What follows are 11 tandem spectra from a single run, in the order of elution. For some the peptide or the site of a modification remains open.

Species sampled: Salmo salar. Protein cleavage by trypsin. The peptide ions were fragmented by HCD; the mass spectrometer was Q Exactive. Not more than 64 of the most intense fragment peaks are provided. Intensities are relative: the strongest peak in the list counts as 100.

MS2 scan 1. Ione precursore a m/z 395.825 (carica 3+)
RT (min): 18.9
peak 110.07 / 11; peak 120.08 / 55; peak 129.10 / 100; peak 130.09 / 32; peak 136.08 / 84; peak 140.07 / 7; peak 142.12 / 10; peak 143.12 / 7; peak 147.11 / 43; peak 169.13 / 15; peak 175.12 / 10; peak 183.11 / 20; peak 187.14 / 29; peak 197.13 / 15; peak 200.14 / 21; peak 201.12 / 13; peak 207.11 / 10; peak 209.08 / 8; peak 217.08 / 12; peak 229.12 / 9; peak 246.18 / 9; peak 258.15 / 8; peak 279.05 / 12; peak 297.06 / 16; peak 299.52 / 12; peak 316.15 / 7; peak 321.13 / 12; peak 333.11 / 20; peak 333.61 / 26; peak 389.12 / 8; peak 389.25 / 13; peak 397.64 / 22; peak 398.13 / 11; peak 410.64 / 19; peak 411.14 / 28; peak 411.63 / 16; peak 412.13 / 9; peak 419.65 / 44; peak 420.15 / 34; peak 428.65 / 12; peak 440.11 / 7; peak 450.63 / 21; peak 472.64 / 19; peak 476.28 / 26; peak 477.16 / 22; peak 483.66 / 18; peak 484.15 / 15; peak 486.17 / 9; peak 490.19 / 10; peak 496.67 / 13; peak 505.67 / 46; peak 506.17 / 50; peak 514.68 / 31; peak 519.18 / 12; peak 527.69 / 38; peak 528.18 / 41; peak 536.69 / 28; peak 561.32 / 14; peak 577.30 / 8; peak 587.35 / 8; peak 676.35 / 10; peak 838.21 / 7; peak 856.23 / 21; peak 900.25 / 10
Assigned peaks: 129.10: y(1)-H2O, 136.08: imm Y, 419.65: y(6)-H2O 2+, 147.11: y(1), 528.18: y(8)-NH3 2+, 527.69: y(8)-H2O 2+, 420.15: y(6)-NH3 2+, 130.09: y(1)-NH3, 187.14: a(2), 536.69: y(8) 2+, 477.16: y(7)-H2O 2+, 197.13: b(2)-H2O, 428.65: y(6) 2+, 486.17: y(7) 2+
Potential peptides:
- ITDETDYYK + a calcium ion in place of two protons (+37.947 Da) (site open) [90%]

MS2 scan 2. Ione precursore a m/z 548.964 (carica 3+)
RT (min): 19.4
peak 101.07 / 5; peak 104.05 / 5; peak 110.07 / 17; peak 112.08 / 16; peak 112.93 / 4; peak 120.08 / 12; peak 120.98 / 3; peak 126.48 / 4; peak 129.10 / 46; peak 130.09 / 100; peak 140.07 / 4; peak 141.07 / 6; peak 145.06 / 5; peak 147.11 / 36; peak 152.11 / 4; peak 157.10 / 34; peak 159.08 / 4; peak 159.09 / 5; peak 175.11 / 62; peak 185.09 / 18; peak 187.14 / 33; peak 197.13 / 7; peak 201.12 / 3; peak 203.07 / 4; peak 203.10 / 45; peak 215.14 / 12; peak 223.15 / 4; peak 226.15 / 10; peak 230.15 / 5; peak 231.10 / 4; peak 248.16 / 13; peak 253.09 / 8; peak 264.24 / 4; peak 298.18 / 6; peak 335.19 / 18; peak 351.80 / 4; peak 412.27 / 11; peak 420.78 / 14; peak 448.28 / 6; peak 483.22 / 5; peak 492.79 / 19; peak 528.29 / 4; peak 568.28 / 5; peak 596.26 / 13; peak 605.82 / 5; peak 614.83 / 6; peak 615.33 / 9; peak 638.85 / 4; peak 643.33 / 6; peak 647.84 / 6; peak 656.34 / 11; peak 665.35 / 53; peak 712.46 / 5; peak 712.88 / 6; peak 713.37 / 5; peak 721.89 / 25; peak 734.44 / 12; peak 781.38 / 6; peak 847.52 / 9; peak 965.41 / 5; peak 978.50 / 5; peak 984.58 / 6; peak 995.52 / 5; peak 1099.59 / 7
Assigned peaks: 130.09: y(1)-NH3, 175.11: a(2), 665.35: y(11) 2+, 129.10: y(1)-H2O, 203.10: b(2), 147.11: y(1), 187.14: TI-CO internal, 721.89: y(12) 2+, 492.79: y(8) 2+, 185.09: b(2)-H2O, 335.19: y(3), 110.07: imm H, 248.16: y(2), 215.14: TI internal, 734.44: y(6), 656.34: y(11)-H2O 2+, 847.52: y(7), 615.33: y(10) 2+ isotope, 253.09: DH internal, 197.13: TI-H2O internal, 448.28: y(4), 614.83: y(10) 2+, 984.58: y(8), 712.88: y(12)-H2O 2+, 298.18: b(3)-H2O, 605.82: y(10)-H2O 2+, 713.37: y(12)-NH3 2+, 230.15: y(2)-H2O, 231.10: TE internal, 201.12: IS internal
Potential peptides:
- TTITEDHLK[Carbamidomethyl]TISTK [75%]
- anything else [25%]

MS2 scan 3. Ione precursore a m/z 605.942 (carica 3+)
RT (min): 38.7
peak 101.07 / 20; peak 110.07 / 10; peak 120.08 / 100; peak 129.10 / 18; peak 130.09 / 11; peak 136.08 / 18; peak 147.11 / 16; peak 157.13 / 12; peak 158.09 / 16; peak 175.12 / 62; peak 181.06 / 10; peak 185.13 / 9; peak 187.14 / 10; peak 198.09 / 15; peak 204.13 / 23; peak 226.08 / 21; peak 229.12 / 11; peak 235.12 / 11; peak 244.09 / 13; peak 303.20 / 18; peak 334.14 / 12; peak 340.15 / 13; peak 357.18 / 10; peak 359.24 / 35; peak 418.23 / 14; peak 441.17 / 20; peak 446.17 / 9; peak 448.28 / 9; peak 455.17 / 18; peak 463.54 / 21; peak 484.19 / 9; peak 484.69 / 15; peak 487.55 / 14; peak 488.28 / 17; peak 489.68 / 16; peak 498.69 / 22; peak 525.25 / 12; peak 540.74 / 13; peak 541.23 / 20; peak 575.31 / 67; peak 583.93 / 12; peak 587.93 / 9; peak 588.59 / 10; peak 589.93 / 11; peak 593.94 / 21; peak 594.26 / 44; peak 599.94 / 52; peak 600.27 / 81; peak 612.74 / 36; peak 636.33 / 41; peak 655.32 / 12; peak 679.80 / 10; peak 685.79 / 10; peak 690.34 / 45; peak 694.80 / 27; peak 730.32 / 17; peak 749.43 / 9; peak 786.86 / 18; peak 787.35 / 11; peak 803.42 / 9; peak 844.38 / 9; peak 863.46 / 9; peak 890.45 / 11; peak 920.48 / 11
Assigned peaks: 600.27: precursor-NH3 3+, 575.31: y(5), 175.12: y(1), 599.94: precursor-H2O 3+, 690.34: y(6), 359.24: y(3), 694.80: y(12) 2+, 226.08: b(2)-H2O, 101.07: a(1), 786.86: y(14) 2+, 136.08: imm Y, 488.28: y(4), 730.32: y(13) 2+, 158.09: y(1)-NH3, 244.09: b(2), 340.15: b(3)-NH3, 157.13: LA-CO internal, 890.45: y(8), 229.12: DL internal, 685.79: y(12)-H2O 2+, 357.18: b(3), 844.38: y(15) 2+, 803.42: y(7), 185.13: LA internal
Potential peptides:
- QDLAPYAESLDSEALR plus a potassium ion in place of a proton (+37.956 Da), site not determined [90%]

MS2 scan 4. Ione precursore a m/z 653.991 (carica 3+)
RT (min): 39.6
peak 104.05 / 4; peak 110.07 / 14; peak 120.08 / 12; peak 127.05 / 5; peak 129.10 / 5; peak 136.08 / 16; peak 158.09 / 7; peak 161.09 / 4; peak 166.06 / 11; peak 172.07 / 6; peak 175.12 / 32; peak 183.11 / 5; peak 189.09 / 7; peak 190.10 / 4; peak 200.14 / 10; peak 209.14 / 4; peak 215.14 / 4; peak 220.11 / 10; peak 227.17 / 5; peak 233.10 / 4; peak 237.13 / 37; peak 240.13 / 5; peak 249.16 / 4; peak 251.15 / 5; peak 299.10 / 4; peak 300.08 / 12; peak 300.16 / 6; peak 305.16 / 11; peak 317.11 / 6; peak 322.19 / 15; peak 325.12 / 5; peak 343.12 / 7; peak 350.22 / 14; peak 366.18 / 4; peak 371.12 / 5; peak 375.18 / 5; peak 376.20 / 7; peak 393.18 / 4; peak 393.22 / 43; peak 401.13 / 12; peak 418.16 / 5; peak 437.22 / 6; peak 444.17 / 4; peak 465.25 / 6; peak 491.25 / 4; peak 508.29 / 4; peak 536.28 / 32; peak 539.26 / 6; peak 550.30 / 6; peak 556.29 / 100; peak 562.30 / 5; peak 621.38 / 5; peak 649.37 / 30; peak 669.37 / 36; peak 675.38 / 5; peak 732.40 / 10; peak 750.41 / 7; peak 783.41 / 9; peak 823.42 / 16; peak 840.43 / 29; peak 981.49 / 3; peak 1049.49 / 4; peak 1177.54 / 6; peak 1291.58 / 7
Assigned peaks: 556.29: y(4), 393.22: y(3), 237.13: b(2), 669.37: y(5), 175.12: y(1), 536.28: b(5), 649.37: b(6), 840.43: y(7), 823.42: y(7)-NH3, 136.08: imm Y, 322.19: y(2), 110.07: imm H, 350.22: b(3), 300.08: SD[Dehydrated]D internal, 120.08: imm F, 401.13: TSD[Dehydrated]D internal, 305.16: y(2)-NH3, 732.40: b(7)-H2O, 783.41: y(6), 158.09: y(1)-NH3, 189.09: TS internal, 1291.58: b(13), 376.20: y(3)-NH3, 750.41: b(7), 1177.54: b(12), 172.07: GN internal, 437.22: HLDA internal, 300.16: LDA internal, 539.26: y(4)-NH3, 465.25: b(4), 251.15: HL internal, 621.38: a(6), 371.12: SD[Dehydrated]DA internal, 366.18: HLD internal, 508.29: a(5), 161.09: TS-CO internal, 215.14: IT internal, 1049.49: b(10), 209.14: a(2)
Potential peptides:
- VHLDAITSD[Dehydrated]DAGNIYAFR [35%]
- VHLDAITSDD[Dehydrated]AGNIYAFR [35%]
- VHLDAITS[Dehydrated]DDAGNIYAFR [15%]
Localization is not certain.

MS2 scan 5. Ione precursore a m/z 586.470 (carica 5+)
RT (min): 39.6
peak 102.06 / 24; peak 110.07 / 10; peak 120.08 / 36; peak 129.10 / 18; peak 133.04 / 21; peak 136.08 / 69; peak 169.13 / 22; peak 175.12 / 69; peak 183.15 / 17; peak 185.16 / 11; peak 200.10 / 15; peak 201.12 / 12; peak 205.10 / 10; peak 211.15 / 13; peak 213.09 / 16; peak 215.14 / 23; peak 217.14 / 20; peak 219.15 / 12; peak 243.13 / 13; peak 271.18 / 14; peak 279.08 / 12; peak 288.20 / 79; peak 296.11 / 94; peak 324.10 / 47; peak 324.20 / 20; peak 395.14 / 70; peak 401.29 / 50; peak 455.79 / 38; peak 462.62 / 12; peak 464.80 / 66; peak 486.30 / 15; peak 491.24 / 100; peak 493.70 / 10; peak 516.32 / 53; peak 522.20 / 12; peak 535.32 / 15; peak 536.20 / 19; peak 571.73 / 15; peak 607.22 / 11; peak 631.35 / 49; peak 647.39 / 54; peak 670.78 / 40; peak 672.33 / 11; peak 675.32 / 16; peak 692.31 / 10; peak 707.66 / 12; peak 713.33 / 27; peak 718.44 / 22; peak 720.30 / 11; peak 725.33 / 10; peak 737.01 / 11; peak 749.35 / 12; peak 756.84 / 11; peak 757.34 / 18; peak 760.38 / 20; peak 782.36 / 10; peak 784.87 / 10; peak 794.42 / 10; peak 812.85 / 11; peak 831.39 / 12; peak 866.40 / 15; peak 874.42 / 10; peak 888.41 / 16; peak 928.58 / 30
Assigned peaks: 296.11: a(2), 288.20: y(2), 395.14: b(3), 136.08: imm Y, 175.12: y(1), 516.32: y(4), 401.29: y(3), 631.35: y(5), 324.10: b(2), 713.33: y(19) 3+, 102.06: imm E, 133.04: a(1), 760.38: y(6), 213.09: PD internal, 675.32: y(18) 3+, 271.18: y(2)-NH3, 607.22: b(5), 720.30: b(6), 737.01: y(20) 3+, 692.31: a(6), 874.42: y(7)
Potential peptides:
- C[Carbamidomethyl]YAPDIANGAVIGPPKDNYNEDDILR with a potassium ion in place of a proton (+37.956 Da) (unlocalised) [90%]

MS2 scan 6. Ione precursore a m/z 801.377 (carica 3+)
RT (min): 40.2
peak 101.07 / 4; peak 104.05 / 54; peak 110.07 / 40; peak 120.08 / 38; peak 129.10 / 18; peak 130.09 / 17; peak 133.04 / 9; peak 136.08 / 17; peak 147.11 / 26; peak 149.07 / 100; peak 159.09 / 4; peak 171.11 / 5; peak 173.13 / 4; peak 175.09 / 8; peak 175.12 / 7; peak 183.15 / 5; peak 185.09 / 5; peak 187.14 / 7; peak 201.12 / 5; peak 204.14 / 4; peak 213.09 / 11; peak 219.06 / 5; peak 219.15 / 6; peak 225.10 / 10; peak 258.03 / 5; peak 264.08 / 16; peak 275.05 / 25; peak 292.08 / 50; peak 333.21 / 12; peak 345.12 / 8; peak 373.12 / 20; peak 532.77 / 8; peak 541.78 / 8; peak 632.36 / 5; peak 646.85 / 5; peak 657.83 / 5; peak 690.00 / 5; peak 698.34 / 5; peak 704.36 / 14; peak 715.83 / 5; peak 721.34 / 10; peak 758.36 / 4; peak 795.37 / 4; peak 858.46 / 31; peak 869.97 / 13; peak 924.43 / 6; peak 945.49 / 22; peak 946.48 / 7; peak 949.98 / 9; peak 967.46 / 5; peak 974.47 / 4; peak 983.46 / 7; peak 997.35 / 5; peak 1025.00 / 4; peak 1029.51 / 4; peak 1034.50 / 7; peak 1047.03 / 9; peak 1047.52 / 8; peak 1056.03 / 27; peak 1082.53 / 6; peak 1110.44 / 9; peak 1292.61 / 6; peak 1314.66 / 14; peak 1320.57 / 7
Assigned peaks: nothing assigned
Potential peptides: unassigned

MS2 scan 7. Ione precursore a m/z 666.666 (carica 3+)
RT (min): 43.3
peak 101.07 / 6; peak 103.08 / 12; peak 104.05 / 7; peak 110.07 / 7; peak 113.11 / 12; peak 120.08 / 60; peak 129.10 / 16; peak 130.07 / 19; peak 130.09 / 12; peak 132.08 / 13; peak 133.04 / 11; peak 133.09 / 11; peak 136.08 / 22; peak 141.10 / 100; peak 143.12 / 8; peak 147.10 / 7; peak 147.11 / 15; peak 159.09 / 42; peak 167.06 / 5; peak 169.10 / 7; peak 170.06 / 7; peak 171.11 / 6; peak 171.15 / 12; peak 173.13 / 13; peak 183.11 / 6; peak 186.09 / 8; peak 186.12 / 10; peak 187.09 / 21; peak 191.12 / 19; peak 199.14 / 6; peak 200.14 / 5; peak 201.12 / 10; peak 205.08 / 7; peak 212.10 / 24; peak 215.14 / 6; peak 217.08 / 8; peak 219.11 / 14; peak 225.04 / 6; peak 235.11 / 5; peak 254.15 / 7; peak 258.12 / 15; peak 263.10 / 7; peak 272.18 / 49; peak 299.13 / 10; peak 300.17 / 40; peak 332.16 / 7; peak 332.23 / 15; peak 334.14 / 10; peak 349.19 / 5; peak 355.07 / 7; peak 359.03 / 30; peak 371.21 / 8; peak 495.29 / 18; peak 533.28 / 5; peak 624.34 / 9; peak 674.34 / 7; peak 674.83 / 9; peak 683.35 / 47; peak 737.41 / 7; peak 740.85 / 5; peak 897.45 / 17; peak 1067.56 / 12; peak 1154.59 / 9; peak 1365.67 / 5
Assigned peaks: 120.08: imm F, 272.18: a(2), 683.35: y(11) 2+, 159.09: imm W, 300.17: b(2), 212.10: PN internal, 136.08: imm Y, 191.12: AF-CO internal, 495.29: y(3), 897.45: y(6), 129.10: y(1)-H2O, 258.12: WA internal, 147.11: y(1), 332.23: y(2), 219.11: AF internal, 130.09: y(1)-NH3, 1067.56: y(8), 133.04: imm C(cam), 299.13: PNS internal, 334.14: AFD internal, 624.34: y(4), 1154.59: y(9), 674.83: y(11)-NH3 2+, 143.12: GL-CO internal, 371.21: b(3), 674.34: y(11)-H2O 2+, 737.41: y(5), 263.10: FD internal, 171.11: GL internal, 349.19: YK[Carbamidomethyl] internal, 235.11: FD-CO internal
Potential peptides:
- IWAFDPNSGLC[Carbamidomethyl]LEYK[Carbamidomethyl]K [90%]

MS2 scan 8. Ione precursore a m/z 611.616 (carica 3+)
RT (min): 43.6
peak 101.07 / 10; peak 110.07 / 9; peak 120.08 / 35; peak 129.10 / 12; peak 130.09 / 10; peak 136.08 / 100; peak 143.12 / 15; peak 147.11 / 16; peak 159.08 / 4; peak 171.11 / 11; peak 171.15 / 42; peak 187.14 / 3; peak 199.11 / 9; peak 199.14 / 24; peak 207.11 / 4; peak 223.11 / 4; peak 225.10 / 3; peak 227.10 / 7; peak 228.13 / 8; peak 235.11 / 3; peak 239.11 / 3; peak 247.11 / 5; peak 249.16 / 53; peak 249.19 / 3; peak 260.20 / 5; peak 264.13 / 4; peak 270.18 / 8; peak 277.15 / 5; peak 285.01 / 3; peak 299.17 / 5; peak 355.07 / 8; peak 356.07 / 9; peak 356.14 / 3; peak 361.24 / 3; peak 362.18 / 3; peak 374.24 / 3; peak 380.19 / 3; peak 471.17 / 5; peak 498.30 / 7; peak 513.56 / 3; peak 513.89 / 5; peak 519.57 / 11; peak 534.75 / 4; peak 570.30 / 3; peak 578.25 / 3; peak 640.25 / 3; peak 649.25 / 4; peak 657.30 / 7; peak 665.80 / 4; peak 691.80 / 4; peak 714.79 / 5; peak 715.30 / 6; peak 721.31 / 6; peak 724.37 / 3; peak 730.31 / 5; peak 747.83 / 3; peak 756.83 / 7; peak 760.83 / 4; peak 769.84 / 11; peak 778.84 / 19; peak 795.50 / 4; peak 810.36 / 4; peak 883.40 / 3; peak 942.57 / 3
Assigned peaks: 136.08: imm Y, 249.16: a(2), 778.84: y(13) 2+, 147.11: y(1), 129.10: y(1)-H2O, 769.84: y(13)-H2O 2+, 519.57: y(13) 3+, 130.09: y(1)-NH3, 199.11: PE-CO internal, 228.13: LN internal, 227.10: PE internal, 721.31: y(12)-H2O 2+, 277.15: b(2), 260.20: y(2), 730.31: y(12) 2+, 471.17: PEED internal, 665.80: y(11) 2+, 534.75: y(9)-H2O 2+, 356.14: PEE internal, 374.24: y(3)
Potential peptides:
- LYPEEDESMTILNIK with a calcium ion in place of two protons (+37.947 Da); the site is not settled [40%]
- anything else [60%]

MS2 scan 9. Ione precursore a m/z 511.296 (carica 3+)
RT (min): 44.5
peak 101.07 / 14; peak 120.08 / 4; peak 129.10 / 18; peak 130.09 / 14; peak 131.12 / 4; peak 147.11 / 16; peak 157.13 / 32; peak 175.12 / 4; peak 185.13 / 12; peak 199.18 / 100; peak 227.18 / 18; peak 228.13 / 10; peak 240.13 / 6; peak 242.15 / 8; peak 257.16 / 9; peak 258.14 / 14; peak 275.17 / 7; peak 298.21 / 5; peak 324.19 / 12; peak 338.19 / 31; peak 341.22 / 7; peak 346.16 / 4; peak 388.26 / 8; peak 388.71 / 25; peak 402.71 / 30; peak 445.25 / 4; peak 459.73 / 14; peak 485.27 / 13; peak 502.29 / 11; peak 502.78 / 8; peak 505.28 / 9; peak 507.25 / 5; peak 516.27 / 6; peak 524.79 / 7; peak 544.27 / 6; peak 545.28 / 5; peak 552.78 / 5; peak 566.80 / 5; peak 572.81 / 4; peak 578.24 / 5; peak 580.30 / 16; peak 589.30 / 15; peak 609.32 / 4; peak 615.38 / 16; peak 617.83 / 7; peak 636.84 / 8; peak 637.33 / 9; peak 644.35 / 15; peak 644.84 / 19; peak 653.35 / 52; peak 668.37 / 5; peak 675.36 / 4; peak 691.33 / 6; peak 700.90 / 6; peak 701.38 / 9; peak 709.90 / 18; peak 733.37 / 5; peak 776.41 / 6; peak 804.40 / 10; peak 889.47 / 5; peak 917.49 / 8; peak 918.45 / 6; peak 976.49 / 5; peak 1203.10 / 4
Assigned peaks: 199.18: a(2), 653.35: y(11) 2+, 157.13: IA-CO internal, 644.84: y(11)-NH3 2+, 129.10: y(1)-H2O, 709.90: y(12) 2+, 227.18: b(2), 615.38: y(5), 147.11: y(1), 644.35: y(11)-H2O 2+, 258.14: y(2)-NH3, 130.09: y(1)-NH3, 101.07: imm Q, 485.27: y(4)-NH3, 185.13: IA internal, 502.29: y(4), 228.13: LN internal, 257.16: y(2)-H2O, 701.38: y(12)-NH3 2+, 388.26: y(3), 917.49: b(8), 242.15: IQ internal, 275.17: y(2), 617.83: y(10) 2+, 341.22: ILN internal, 700.90: y(12)-H2O 2+, 976.49: y(8)-NH3, 298.21: b(3), 552.78: y(9)-NH3 2+, 609.32: y(10)-NH3 2+
Potential peptides:
- IIAIQNEILNLQK with a sodium ion in place of a proton (+21.982 Da); the site is not settled [90%]

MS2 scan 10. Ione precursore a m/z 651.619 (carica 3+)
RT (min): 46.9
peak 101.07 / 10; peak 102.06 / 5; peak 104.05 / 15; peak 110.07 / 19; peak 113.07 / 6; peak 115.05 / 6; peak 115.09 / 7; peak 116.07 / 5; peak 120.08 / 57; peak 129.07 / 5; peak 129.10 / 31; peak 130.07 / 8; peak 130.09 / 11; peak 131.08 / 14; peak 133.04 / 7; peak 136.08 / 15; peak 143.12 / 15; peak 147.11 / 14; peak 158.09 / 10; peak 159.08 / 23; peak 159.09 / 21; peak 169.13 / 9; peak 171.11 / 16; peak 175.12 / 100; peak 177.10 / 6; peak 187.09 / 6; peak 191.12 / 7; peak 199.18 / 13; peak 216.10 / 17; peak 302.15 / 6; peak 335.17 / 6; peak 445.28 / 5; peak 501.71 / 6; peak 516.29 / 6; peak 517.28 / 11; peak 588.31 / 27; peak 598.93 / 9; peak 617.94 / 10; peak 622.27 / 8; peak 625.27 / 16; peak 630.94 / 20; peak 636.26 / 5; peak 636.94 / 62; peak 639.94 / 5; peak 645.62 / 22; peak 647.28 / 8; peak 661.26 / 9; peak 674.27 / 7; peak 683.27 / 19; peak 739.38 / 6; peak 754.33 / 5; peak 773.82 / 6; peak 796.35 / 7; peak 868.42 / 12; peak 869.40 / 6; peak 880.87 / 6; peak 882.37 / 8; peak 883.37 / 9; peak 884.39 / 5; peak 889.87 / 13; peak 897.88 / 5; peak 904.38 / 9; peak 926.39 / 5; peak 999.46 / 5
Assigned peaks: 175.12: y(1), 120.08: imm F, 588.31: y(5), 159.08: b(2), 645.62: precursor-H2O 3+, 159.09: imm W, 216.10: b(3), 131.08: a(2), 158.09: y(1)-NH3, 101.07: imm Q, 617.94: y(17) 3+, 598.93: y(16) 3+, 501.71: y(9) 2+, 926.39: y(17) 2+
Potential peptides:
- TGGFSTTWIGGFDAVQDR with a calcium ion in place of two protons (+37.947 Da); the site is not settled [40%]
- anything else [60%]

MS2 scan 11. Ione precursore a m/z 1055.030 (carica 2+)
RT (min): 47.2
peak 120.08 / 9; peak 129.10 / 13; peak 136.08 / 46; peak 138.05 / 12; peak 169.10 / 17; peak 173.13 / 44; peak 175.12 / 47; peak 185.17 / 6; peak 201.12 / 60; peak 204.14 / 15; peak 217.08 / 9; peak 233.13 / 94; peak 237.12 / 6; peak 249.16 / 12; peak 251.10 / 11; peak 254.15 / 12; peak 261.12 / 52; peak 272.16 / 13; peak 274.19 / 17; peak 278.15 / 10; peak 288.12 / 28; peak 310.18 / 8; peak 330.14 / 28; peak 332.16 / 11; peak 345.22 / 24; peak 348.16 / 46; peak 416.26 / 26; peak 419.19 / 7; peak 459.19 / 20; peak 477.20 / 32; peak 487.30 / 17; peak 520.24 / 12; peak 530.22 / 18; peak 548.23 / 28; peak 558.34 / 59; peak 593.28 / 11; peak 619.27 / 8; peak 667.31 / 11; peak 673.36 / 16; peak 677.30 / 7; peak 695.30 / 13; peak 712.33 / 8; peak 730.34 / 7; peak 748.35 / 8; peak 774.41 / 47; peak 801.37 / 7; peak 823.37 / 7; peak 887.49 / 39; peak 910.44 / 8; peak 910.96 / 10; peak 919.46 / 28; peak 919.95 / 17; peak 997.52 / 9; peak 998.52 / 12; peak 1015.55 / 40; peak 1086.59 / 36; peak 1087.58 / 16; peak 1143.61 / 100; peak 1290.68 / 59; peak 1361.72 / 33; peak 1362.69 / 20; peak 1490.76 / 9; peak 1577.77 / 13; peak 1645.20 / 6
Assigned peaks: 1143.61: y(12), 233.13: PY-CO internal, 201.12: b(2), 1290.68: y(13), 558.34: y(6), 261.12: PY internal, 774.41: y(8), 175.12: y(1), 348.16: PYS internal, 136.08: imm Y, 173.13: a(2), 1015.55: y(10), 887.49: y(9), 1086.59: y(11), 1361.72: y(14), 477.20: PYSE internal, 330.14: PYS-H2O internal, 919.46: y(18) 2+, 548.23: PYSEA internal, 288.12: SEA internal, 416.26: y(4), 345.22: y(3), 274.19: y(2), 487.30: y(5), 169.10: AP internal, 673.36: y(7), 695.30: PYSEAF internal, 272.16: b(3), 998.52: y(10)-NH3, 254.15: b(3)-H2O, 332.16: APY internal, 251.10: YS internal, 217.08: SE internal, 120.08: imm F, 1490.76: y(15), 910.44: y(18)-H2O 2+, 748.35: b(7), 730.34: b(7)-H2O, 801.37: b(8)-H2O, 419.19: APYS internal
Potential peptides:
- SLAPYSEAFGAQLTDAAAAVR [99%]